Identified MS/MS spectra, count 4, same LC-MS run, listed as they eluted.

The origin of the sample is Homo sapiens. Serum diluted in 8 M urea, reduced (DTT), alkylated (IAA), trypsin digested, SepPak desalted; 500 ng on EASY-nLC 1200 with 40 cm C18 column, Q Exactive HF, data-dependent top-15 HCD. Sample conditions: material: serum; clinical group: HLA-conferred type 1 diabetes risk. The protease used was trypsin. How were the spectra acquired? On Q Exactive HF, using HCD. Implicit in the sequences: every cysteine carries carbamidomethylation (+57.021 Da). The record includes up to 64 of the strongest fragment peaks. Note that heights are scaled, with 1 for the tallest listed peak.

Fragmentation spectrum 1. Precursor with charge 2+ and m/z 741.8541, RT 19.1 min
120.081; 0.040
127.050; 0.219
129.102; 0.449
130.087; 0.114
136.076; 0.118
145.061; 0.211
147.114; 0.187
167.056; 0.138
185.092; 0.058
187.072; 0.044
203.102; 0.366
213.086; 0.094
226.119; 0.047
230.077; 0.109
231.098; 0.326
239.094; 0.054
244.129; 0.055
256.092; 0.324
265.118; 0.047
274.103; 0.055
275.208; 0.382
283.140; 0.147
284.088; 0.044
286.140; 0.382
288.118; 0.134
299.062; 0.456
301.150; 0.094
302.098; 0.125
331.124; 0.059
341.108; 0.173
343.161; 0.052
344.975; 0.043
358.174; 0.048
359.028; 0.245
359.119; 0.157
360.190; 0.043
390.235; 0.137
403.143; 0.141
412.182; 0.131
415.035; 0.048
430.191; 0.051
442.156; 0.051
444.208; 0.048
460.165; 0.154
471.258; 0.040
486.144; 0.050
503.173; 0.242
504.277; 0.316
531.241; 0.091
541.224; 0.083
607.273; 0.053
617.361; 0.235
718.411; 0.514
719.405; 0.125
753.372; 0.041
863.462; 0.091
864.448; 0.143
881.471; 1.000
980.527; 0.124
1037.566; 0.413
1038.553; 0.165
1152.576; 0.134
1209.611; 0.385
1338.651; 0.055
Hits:
  [Carbamyl]-TEGDGVYTLNDKK, very likely
Matched intensity: 58%
Ions assigned:
120.081; 0.040 [none]
127.050; 0.219 [none]
129.102; 0.449 [y1-18]
130.087; 0.114 [y1-17]
136.076; 0.118 [Y immonium]
145.061; 0.211 [b1]
147.114; 0.187 [y1]
167.056; 0.138 [none]
185.092; 0.058 [none]
187.072; 0.044 [EG internal]
203.102; 0.366 [none]
213.086; 0.094 [none]
226.119; 0.047 [none]
230.077; 0.109 [ND internal]
231.098; 0.326 [none]
239.094; 0.054 [none]
244.129; 0.055 [DK internal]
256.092; 0.324 [b2-18]
265.118; 0.047 [YT internal]
274.103; 0.055 [b2]
275.208; 0.382 [y2]
283.140; 0.147 [none]
284.088; 0.044 [EGD-18 internal]
286.140; 0.382 [none]
288.118; 0.134 [none]
299.062; 0.456 [none]
301.150; 0.094 [none]
302.098; 0.125 [EGD internal]
331.124; 0.059 [b3]
341.108; 0.173 [none]
343.161; 0.052 [LND internal]
344.975; 0.043 [none]
358.174; 0.048 [NDK internal]
359.028; 0.245 [none]
359.119; 0.157 [EGDG internal]
360.190; 0.043 [none]
390.235; 0.137 [y3]
403.143; 0.141 [none]
412.182; 0.131 [none]
415.035; 0.048 [none]
430.191; 0.051 [none]
442.156; 0.051 [none]
444.208; 0.048 [TLND internal]
460.165; 0.154 [none]
471.258; 0.040 [LNDK internal]
486.144; 0.050 [none]
503.173; 0.242 [b5]
504.277; 0.316 [y4]
531.241; 0.091 [none]
541.224; 0.083 [none]
607.273; 0.053 [none]
617.361; 0.235 [y5]
718.411; 0.514 [y6]
719.405; 0.125 [none]
753.372; 0.041 [none]
863.462; 0.091 [y7-18]
864.448; 0.143 [y7-17]
881.471; 1.000 [y7]
980.527; 0.124 [none]
1037.566; 0.413 [y9]
1038.553; 0.165 [none]
1152.576; 0.134 [none]
1209.611; 0.385 [y11]
1338.651; 0.055 [y12]

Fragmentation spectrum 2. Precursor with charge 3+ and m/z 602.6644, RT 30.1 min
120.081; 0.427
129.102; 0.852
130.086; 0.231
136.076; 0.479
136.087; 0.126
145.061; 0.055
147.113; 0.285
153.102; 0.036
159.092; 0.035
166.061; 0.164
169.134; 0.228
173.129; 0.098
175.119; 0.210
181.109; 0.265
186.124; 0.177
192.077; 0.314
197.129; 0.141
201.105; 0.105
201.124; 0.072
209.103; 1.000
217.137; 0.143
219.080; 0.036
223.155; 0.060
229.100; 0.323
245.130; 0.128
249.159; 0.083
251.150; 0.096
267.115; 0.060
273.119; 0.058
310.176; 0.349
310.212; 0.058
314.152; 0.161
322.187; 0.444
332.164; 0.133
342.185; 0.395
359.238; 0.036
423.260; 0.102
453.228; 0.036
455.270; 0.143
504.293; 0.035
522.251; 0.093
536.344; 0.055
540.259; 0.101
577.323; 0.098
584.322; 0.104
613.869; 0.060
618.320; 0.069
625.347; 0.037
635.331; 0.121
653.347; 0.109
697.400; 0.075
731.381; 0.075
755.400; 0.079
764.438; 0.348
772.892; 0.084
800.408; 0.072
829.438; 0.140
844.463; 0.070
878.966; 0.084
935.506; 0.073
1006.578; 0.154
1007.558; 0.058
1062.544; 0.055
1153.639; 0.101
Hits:
  AHLMSLFGGKPMIIYK, near certain
Matched intensity: 75%
Ions assigned:
120.081; 0.427 [F immonium]
129.102; 0.852 [y1-18]
130.086; 0.231 [y1-17]
136.076; 0.479 [Y immonium]
136.087; 0.126 [none]
145.061; 0.055 [none]
147.113; 0.285 [y1]
153.102; 0.036 [none]
159.092; 0.035 [none]
166.061; 0.164 [none]
169.134; 0.228 [none]
173.129; 0.098 [SL-28 internal]
175.119; 0.210 [none]
181.109; 0.265 [a2]
186.124; 0.177 [GK internal]
192.077; 0.314 [none]
197.129; 0.141 [none]
201.105; 0.105 [PM-28 internal]
201.124; 0.072 [SL internal]
209.103; 1.000 [b2]
217.137; 0.143 [LM-28 internal]
219.080; 0.036 [MS internal]
223.155; 0.060 [HL-28 internal]
229.100; 0.323 [PM internal]
245.130; 0.128 [LM internal]
249.159; 0.083 [none]
251.150; 0.096 [HL internal]
267.115; 0.060 [none]
273.119; 0.058 [none]
310.176; 0.349 [y2]
310.212; 0.058 [none]
314.152; 0.161 [LMS-18 internal]
322.187; 0.444 [b3]
332.164; 0.133 [LMS internal]
342.185; 0.395 [PMI internal]
359.238; 0.036 [none]
423.260; 0.102 [y3]
453.228; 0.036 [b4]
455.270; 0.143 [PMII internal]
504.293; 0.035 [none]
522.251; 0.093 [b5-18]
536.344; 0.055 [y4]
540.259; 0.101 [b5]
577.323; 0.098 [y10^2]
584.322; 0.104 [none]
613.869; 0.060 [none]
618.320; 0.069 [none]
625.347; 0.037 [y11-17^2]
635.331; 0.121 [b6-18]
653.347; 0.109 [b6]
697.400; 0.075 [none]
731.381; 0.075 [none]
755.400; 0.079 [none]
764.438; 0.348 [y6]
772.892; 0.084 [none]
800.408; 0.072 [b7]
829.438; 0.140 [none]
844.463; 0.070 [none]
878.966; 0.084 [none]
935.506; 0.073 [none]
1006.578; 0.154 [y9]
1007.558; 0.058 [none]
1062.544; 0.055 [none]
1153.639; 0.101 [y10]

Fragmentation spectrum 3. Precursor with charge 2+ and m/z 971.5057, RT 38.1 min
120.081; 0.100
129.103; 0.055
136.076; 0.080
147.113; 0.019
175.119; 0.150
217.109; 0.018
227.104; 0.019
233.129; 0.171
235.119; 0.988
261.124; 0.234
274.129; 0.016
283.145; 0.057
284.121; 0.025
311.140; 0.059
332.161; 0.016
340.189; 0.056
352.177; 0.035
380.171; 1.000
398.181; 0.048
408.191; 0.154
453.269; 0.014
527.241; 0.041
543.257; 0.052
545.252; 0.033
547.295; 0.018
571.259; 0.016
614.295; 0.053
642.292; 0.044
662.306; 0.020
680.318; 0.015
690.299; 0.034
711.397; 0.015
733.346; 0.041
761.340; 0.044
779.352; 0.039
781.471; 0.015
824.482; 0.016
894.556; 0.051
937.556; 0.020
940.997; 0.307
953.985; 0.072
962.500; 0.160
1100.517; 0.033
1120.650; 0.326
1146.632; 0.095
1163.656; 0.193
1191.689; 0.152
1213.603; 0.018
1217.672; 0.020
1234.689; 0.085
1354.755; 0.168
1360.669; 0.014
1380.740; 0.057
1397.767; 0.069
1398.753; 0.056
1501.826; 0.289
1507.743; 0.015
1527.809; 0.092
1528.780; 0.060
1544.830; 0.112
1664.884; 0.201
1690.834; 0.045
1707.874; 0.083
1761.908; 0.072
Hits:
  HPYFYAPELLFFAK[Carbamyl]R, very likely
Matched intensity: 69%
Ions assigned:
120.081; 0.100 [F immonium]
129.103; 0.055 [none]
136.076; 0.080 [Y immonium]
147.113; 0.019 [none]
175.119; 0.150 [y1]
217.109; 0.018 [b2-18]
227.104; 0.019 [PE internal]
233.129; 0.171 [PY-28 internal]
235.119; 0.988 [b2]
261.124; 0.234 [PY internal]
274.129; 0.016 [none]
283.145; 0.057 [YF-28 internal]
284.121; 0.025 [none]
311.140; 0.059 [YF internal]
332.161; 0.016 [YAP internal]
340.189; 0.056 [PEL internal]
352.177; 0.035 [none]
380.171; 1.000 [b3-18]
398.181; 0.048 [b3]
408.191; 0.154 [PYF internal]
453.269; 0.014 [PELL internal]
527.241; 0.041 [b4-18]
543.257; 0.052 [none]
545.252; 0.033 [b4]
547.295; 0.018 [y4-17]
571.259; 0.016 [PYFY internal]
614.295; 0.053 [none]
642.292; 0.044 [PYFYA internal]
662.306; 0.020 [none]
680.318; 0.015 [none]
690.299; 0.034 [b5-18]
711.397; 0.015 [y5]
733.346; 0.041 [none]
761.340; 0.044 [b6-18]
779.352; 0.039 [b6]
781.471; 0.015 [none]
824.482; 0.016 [y6]
894.556; 0.051 [none]
937.556; 0.020 [y7]
940.997; 0.307 [none]
953.985; 0.072 [none]
962.500; 0.160 [precursor-18^2]
1100.517; 0.033 [b9-18]
1120.650; 0.326 [none]
1146.632; 0.095 [y9-17]
1163.656; 0.193 [y9]
1191.689; 0.152 [none]
1213.603; 0.018 [b10-18]
1217.672; 0.020 [y10-17]
1234.689; 0.085 [y10]
1354.755; 0.168 [none]
1360.669; 0.014 [b11-18]
1380.740; 0.057 [y11-17]
1397.767; 0.069 [y11]
1398.753; 0.056 [none]
1501.826; 0.289 [none]
1507.743; 0.015 [b12-18]
1527.809; 0.092 [y12-17]
1528.780; 0.060 [none]
1544.830; 0.112 [y12]
1664.884; 0.201 [none]
1690.834; 0.045 [y13-17]
1707.874; 0.083 [y13]
1761.908; 0.072 [none]

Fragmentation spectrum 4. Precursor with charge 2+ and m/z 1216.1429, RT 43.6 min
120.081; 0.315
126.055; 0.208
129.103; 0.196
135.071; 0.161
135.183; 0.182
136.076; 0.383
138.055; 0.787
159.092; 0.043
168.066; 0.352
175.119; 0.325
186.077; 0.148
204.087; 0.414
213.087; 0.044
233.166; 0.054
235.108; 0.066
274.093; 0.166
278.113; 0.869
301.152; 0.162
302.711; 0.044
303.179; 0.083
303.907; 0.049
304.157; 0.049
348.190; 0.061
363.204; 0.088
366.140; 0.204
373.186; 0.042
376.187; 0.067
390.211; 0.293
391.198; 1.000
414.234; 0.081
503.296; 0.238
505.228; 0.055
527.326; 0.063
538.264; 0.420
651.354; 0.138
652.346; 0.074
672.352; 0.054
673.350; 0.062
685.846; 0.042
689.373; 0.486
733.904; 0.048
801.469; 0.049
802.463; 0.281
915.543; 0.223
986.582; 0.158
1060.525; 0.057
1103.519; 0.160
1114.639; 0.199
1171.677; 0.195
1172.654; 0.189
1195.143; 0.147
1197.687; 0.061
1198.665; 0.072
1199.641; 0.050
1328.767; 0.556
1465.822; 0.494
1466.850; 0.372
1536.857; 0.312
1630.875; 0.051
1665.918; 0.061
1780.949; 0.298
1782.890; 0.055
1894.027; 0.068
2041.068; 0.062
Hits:
  [Carbamyl]-AYIFIDEAHITQALIWLSQR, very likely
Matched intensity: 64%
Ions assigned:
120.081; 0.315 [F immonium]
126.055; 0.208 [none]
129.103; 0.196 [none]
135.071; 0.161 [none]
135.183; 0.182 [none]
136.076; 0.383 [Y immonium]
138.055; 0.787 [none]
159.092; 0.043 [W immonium]
168.066; 0.352 [none]
175.119; 0.325 [y1]
186.077; 0.148 [none]
204.087; 0.414 [none]
213.087; 0.044 [none]
233.166; 0.054 [none]
235.108; 0.066 [none]
274.093; 0.166 [none]
278.113; 0.869 [b2]
301.152; 0.162 [TQA internal]
302.711; 0.044 [none]
303.179; 0.083 [y2]
303.907; 0.049 [none]
304.157; 0.049 [none]
348.190; 0.061 [none]
363.204; 0.088 [a3]
366.140; 0.204 [none]
373.186; 0.042 [b3-18]
376.187; 0.067 [FID internal]
390.211; 0.293 [y3]
391.198; 1.000 [b3]
414.234; 0.081 [ITQA internal]
503.296; 0.238 [y4]
505.228; 0.055 [FIDE internal]
527.326; 0.063 [none]
538.264; 0.420 [b4]
651.354; 0.138 [b5]
652.346; 0.074 [none]
672.352; 0.054 [y5-17]
673.350; 0.062 [none]
685.846; 0.042 [none]
689.373; 0.486 [y5]
733.904; 0.048 [none]
801.469; 0.049 [none]
802.463; 0.281 [y6]
915.543; 0.223 [y7]
986.582; 0.158 [y8]
1060.525; 0.057 [none]
1103.519; 0.160 [b9]
1114.639; 0.199 [y9]
1171.677; 0.195 [none]
1172.654; 0.189 [none]
1195.143; 0.147 [none]
1197.687; 0.061 [y10-18]
1198.665; 0.072 [y10-17]
1199.641; 0.050 [none]
1328.767; 0.556 [y11]
1465.822; 0.494 [y12]
1466.850; 0.372 [none]
1536.857; 0.312 [y13]
1630.875; 0.051 [none]
1665.918; 0.061 [y14]
1780.949; 0.298 [y15]
1782.890; 0.055 [none]
1894.027; 0.068 [y16]
2041.068; 0.062 [y17]